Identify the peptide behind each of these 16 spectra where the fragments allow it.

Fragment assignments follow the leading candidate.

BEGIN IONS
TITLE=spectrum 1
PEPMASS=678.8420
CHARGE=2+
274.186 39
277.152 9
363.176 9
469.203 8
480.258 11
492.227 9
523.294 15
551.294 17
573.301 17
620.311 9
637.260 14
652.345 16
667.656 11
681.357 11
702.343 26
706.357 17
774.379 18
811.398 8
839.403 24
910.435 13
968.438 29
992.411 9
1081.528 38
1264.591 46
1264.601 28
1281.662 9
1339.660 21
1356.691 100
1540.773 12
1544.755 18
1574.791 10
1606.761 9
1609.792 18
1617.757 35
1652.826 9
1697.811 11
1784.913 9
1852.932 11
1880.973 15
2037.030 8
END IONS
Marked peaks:
839.403 y7
968.438 y8 +E
706.357 b6
1081.528 b9 +FID
1356.691 precursor
Call: KFIEMGFIDEK
Reliability: fairly confident, 90%
Runners-up: none in contention

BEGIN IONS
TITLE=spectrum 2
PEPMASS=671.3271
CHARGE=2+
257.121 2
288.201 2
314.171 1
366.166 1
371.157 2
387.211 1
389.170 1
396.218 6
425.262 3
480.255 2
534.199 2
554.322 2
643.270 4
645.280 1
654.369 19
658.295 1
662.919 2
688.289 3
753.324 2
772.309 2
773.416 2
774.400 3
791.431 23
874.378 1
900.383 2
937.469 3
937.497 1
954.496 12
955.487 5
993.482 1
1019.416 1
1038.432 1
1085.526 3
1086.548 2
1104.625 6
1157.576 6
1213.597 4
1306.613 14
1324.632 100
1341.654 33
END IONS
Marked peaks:
288.201 y2 +LR
425.262 y3 +H
654.369 y5 +TQ
791.431 y6 +H
396.218 y6++
954.496 y7 +Y
1085.526 y8 +M
1213.597 y10 +GA
257.121 b3 +QGA
688.289 b6 +MYH
773.416 y6-H2O
774.400 y6-NH3
387.211 y6-H2O++
937.469 y7-NH3
534.199 b5-NH3
772.309 b7-NH3
900.383 b8-NH3
1341.654 precursor
480.255 int. TQHL
Call: QGAMYHTQHLR
Reliability: confident, 99%
Runners-up: none in contention

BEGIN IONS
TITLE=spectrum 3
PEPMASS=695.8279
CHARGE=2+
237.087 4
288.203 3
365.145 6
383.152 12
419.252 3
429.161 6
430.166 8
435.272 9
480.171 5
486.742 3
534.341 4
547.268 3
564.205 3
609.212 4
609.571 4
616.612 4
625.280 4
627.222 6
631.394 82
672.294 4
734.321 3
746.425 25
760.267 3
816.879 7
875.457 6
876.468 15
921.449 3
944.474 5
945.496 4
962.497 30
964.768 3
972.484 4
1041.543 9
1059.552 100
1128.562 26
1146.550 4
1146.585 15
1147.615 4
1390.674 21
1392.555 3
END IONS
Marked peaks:
288.203 y2 +LR
435.272 y3 +F
534.341 y4 +V
631.394 y5 +P
746.425 y6 +D
875.457 y7 +E
962.497 y8 +S
1059.552 y9 +P
1146.585 y10 +S
429.161 b4
760.267 b7 +SED
944.474 y8-H2O
1041.543 y9-H2O
1128.562 y10-H2O
627.222 b6-H2O
625.280 int. PSEDPV
Call: EDSPSEDPVFLR
Reliability: confident, 99%
Runners-up: none in contention

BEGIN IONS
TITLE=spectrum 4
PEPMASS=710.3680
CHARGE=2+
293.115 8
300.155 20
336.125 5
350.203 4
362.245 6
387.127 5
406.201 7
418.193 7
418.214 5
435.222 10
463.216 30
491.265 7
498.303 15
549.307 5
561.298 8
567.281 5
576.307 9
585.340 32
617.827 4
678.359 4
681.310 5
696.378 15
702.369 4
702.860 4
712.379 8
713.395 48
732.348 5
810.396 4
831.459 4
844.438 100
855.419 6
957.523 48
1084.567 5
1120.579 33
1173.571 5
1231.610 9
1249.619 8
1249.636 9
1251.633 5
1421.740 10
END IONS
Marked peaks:
498.303 y4
585.340 y5 +S
713.395 y6 +Q
844.438 y7 +M
957.523 y8 +I
1120.579 y9 +Y
1249.619 y10 +E
300.155 b3 +GLE
463.216 b4 +Y
576.307 b5 +I
696.378 y6-NH3
1231.610 y10-H2O
435.222 a4
293.115 int. EY
406.201 int. LEY
Call: GLEYIMQSHLTK
Reliability: confident, 99%
Runners-up: none in contention

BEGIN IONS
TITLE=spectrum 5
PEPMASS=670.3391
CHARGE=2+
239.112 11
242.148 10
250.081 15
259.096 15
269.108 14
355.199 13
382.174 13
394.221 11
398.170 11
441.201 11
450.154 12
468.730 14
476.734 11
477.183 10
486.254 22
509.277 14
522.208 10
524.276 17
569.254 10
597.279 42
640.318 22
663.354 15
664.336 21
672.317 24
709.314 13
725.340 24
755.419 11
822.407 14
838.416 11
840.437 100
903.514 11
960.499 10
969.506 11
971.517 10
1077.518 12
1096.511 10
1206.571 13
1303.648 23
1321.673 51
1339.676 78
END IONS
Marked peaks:
509.277 y4
640.318 y5 +M
840.437 y7 +SL
259.096 b2 +EE
1096.511 b9
597.279 b10++ +P
355.199 y3-NH3
569.254 b5-H2O
Call: EELQSLMHQPK
Reliability: confident, 99%
Runners-up: none in contention

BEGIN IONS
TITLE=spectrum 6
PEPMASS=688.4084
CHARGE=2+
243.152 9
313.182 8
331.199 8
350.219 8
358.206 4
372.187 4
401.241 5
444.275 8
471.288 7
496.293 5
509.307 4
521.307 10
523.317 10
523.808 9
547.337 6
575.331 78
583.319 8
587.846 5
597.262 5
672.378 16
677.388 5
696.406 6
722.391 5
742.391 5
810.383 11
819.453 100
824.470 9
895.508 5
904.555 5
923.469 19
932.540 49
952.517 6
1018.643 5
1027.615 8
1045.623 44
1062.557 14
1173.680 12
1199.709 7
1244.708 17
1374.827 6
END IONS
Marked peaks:
331.199 y3 +PSK
932.540 b8
1045.623 b9 +L
523.317 b9++
496.293 y8-H2O++
1027.615 b9-H2O
Call: GIPVYRFVLPSK
Reliability: tentative, 60%
Runners-up: none in contention

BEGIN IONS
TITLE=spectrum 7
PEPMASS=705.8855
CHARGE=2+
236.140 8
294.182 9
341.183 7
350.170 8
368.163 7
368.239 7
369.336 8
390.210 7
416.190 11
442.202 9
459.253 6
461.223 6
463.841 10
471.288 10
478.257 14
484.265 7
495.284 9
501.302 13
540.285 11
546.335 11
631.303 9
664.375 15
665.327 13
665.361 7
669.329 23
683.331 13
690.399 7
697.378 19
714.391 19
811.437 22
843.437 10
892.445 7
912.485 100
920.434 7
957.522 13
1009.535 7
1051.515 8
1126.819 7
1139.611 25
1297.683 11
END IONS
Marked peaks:
714.391 y6
811.437 y7 +P
1297.683 y12
697.378 b7
Call: LSSQALPSFGYIK
Reliability: fairly confident, 90%
Runners-up: none in contention

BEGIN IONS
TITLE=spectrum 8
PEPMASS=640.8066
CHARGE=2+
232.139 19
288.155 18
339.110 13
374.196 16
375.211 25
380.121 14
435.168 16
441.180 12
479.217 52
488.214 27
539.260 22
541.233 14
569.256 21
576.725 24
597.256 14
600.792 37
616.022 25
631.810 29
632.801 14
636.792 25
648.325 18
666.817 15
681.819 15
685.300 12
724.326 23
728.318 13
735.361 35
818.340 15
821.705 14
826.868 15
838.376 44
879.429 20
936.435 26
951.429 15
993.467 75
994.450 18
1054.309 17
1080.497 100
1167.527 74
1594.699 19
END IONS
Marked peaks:
232.139 y2 +GR
648.325 y6
735.361 y7 +S
879.429 y9 +GS
936.435 y10 +G
993.467 y11 +G
1080.497 y12 +S
1167.527 y13 +S
288.155 b3 +LSS
631.810 precursor-H2O++
Call: LSSGGGSSSETVGR
Reliability: confident, 99%
Runners-up: none in contention

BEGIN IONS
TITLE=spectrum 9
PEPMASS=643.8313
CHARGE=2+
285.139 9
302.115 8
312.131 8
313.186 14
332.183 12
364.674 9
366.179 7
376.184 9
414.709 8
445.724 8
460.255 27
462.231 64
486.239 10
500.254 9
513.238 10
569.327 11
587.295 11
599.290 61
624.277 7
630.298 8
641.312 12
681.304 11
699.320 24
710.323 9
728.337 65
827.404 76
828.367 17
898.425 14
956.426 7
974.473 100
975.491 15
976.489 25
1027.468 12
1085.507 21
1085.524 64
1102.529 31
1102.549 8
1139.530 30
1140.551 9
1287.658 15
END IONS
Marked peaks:
462.231 y3 +WEK
599.290 y4 +H
728.337 y5 +E
364.674 y5++
827.404 y6 +V
974.473 y7 +F
1102.529 y8 +Q
587.295 y9++ +A
313.186 b3 +LAQ
460.255 b4 +F
1140.551 b9
710.323 y5-H2O
1085.507 y8-NH3
366.179 int. VEH
376.184 int. FVE
Call: LAQFVEHWEK
Reliability: confident, 99%
Runners-up: none in contention

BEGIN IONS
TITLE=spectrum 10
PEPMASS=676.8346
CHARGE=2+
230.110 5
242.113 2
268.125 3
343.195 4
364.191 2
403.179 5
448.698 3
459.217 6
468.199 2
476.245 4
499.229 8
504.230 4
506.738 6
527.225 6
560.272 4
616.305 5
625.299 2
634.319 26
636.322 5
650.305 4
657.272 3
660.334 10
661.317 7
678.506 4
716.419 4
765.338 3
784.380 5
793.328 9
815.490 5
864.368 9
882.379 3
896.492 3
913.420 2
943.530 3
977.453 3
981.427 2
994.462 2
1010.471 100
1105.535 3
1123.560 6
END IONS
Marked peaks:
784.380 y6
913.420 y7 +E
1010.471 y8 +P
1123.560 y9 +I
230.110 b2 +TQ
343.195 b3 +I
448.698 y7-NH3++
1105.535 y9-H2O
981.427 b8-NH3
527.225 int. PENW
793.328 int. PENWEH
Call: TQIPENWEHAK
Reliability: fairly confident, 90%
Runners-up: none in contention

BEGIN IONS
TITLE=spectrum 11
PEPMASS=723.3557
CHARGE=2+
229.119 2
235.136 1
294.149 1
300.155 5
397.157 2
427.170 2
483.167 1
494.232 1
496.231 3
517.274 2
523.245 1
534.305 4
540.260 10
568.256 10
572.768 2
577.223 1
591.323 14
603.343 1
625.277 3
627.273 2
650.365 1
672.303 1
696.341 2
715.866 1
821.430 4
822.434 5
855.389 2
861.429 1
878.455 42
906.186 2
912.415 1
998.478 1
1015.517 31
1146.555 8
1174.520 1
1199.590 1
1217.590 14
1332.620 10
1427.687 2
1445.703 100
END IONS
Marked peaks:
534.305 y4
591.323 y5 +G
821.430 y7 +VM
878.455 y8 +G
1015.517 y9 +H
1146.555 y10 +M
1217.590 y11 +A
1332.620 y12 +D
229.119 b2 +ID
300.155 b3 +A
568.256 b5 +MH
625.277 b6 +G
855.389 b8 +VM
912.415 b9 +G
517.274 y4-NH3
861.429 y8-NH3
496.231 b10-H2O++
540.260 a5
1445.703 precursor
Call: IDAMHGVMGPYVR
Reliability: confident, 99%
Runners-up: none in contention

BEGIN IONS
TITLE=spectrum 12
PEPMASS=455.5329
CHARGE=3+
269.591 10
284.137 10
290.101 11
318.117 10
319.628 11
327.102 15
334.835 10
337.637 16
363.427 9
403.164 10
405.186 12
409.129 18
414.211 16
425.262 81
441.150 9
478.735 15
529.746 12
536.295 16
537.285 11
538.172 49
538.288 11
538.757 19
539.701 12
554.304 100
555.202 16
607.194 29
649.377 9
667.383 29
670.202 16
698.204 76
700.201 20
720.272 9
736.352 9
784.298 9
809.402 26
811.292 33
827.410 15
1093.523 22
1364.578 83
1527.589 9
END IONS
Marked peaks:
425.262 y3 +HIR
554.304 y4 +E
667.383 y5 +I
827.410 y6 +C[Carbamidomethyl]
414.211 y6++
478.735 y7++ +E
1093.523 y8 +H
409.129 b3 +[Gln->pyro-Glu]-QC[Carbamidomethyl]H
538.172 b4 +E
269.591 b4++
698.204 b5 +C[Carbamidomethyl]
811.292 b6 +I
536.295 y4-H2O
537.285 y4-NH3
649.377 y5-H2O
809.402 y6-H2O
538.757 y8-NH3++
1364.578 precursor
403.164 int. EC[Carbamidomethyl]I
Call: [Gln->pyro-Glu]-QC[Carbamidomethyl]HEC[Carbamidomethyl]IEHIR
Reliability: confident, 99%
Runners-up: none in contention

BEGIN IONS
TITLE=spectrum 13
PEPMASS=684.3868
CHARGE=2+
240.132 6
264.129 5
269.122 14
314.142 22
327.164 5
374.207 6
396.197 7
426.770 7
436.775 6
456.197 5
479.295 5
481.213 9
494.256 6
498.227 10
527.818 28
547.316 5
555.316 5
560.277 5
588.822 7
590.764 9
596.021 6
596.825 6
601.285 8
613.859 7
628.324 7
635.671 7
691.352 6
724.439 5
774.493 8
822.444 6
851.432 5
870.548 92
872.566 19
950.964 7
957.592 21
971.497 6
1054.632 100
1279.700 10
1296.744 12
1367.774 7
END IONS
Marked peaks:
547.316 y4
870.548 y7 +PIL
957.592 y8 +S
479.295 y8++
1054.632 y9 +P
527.818 y9++
1296.744 y12 +AGN
314.142 b4
498.227 b6 +PS
426.770 y7-H2O++
1279.700 y12-NH3
481.213 b6-NH3
691.352 b8-NH3
1367.774 precursor
724.439 int. PILTWL
Call: AAGNPSPILTWLK
Reliability: fairly confident, 90%
Runners-up: none in contention

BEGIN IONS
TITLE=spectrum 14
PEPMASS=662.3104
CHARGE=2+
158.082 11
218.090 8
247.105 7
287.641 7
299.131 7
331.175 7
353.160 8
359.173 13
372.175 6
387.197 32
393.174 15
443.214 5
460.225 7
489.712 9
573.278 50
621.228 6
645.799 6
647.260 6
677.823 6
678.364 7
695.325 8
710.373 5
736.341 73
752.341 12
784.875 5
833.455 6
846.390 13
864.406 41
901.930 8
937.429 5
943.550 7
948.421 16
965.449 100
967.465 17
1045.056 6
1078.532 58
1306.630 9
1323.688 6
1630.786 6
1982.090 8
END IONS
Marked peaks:
387.197 y3 +PDR
573.278 y4 +W
736.341 y5 +Y
864.406 y6 +Q
965.449 y7 +T
1078.532 y8 +I
359.173 b3 +NMI
460.225 b4 +T
937.429 b7 +QYW
846.390 y6-H2O
948.421 y7-NH3
331.175 a3
393.174 int. TQY
Call: NMITQYWPDR
Reliability: confident, 99%
Runners-up: none in contention

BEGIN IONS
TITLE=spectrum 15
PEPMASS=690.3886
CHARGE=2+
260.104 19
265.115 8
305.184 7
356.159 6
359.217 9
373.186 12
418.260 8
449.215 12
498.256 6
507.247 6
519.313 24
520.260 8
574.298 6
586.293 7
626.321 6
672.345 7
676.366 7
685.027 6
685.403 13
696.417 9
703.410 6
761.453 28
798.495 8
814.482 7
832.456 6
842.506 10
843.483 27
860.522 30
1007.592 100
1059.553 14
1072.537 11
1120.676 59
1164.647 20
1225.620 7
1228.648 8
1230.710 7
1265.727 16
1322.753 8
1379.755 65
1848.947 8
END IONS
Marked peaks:
305.184 y3 +TGK
418.260 y4 +L
519.313 y5 +T
1265.727 y11
1322.753 y12 +G
Call: GGMQIFVKTLTGK
Reliability: fairly confident, 85%
Runners-up: none in contention

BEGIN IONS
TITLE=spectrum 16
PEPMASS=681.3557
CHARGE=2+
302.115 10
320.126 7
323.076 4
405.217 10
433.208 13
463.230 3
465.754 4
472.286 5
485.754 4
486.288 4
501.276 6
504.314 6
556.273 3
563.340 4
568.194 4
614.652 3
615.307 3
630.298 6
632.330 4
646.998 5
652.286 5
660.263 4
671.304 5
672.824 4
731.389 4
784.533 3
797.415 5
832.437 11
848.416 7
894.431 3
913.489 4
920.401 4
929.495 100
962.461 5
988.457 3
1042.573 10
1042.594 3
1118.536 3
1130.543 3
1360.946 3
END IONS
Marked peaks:
632.330 y5
731.389 y6 +V
832.437 y7 +T
929.495 y8 +P
1042.573 y9 +L
320.126 b3 +TSM
433.208 b4 +L
302.115 b3-H2O
405.217 a4
Call: TSMLPTVNEELK
Reliability: fairly confident, 90%
Runners-up: none in contention

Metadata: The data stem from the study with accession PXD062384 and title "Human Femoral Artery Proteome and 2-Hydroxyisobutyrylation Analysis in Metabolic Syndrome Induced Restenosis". The material is from Homo sapiens. Proteolytic enzyme: trypsin. Spectrometer: timsTOF Pro. Processing: isotope clusters collapsed and converted to charge 1; other peaks left as measured.